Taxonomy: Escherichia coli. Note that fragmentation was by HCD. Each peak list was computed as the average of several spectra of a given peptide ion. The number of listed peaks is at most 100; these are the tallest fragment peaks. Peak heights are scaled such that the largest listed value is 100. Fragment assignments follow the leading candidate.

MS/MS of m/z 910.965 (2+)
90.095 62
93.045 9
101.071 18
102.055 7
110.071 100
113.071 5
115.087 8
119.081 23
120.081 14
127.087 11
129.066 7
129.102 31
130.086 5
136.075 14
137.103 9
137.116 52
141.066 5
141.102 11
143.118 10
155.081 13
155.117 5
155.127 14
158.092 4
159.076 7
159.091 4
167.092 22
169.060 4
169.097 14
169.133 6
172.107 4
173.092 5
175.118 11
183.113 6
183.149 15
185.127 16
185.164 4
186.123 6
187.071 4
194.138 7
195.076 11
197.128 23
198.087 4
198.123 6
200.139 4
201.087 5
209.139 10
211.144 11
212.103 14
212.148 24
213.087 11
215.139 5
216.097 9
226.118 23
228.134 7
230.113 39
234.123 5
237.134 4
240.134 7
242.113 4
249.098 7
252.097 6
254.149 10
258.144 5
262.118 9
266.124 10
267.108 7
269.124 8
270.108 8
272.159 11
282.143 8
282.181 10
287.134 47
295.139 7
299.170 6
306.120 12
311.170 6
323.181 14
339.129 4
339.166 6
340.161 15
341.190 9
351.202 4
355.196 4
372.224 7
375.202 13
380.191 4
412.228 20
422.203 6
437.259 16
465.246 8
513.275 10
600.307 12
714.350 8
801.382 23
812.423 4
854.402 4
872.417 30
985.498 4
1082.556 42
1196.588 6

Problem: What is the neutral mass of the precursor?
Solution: The neutral mass is 1819.915 Da, from (m/z − 1.00728) × 2.

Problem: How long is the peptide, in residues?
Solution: 19 residues.

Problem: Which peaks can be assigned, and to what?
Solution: 101.071 is imm(Q); 102.055 is imm(E); 137.116 is y1-H2O+; 155.127 is y1+; 194.138 is y2-H2O+; 212.103 is b2-H2O+; 212.148 is y2+; 213.087 is b2-NH3+; 226.118 is internal GPA; 228.134 is internal GLG; 230.113 is b2+; 254.149 is internal IAS-H2O; 269.124 is b3-H2O+; 270.108 is b3-NH3+; 272.159 is internal IAS; 282.181 is internal PIA; 287.134 is b3+; 299.170 is internal QGL; 323.181 is y3-H2O+; 340.161 is internal GPAN; 341.190 is y3+; 380.191 is internal PANP; 412.228 is y4+; 513.275 is y5+; 600.307 is y6+; 714.350 is y7+; 801.382 is y8+; 854.402 is y9-H2O+; 872.417 is y9+; 985.498 is y10+; 1082.556 is y11+; 1196.588 is y12+

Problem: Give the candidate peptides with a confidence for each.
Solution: TQGLGPANPIASNSTAEGK(+8.01) (99%)

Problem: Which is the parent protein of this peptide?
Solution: Probable lipoprotein YiaD (yiaD, P37665), residues 188 to 206.

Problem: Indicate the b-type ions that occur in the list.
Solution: b2 and b3.

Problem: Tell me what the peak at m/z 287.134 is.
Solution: m/z 287.134: b3+, the first 3 residues (TQG), charge 1+.

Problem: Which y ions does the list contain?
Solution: y1, y2, y3, y4, y5, y6, y7, y8, y9, y10, y11 and y12.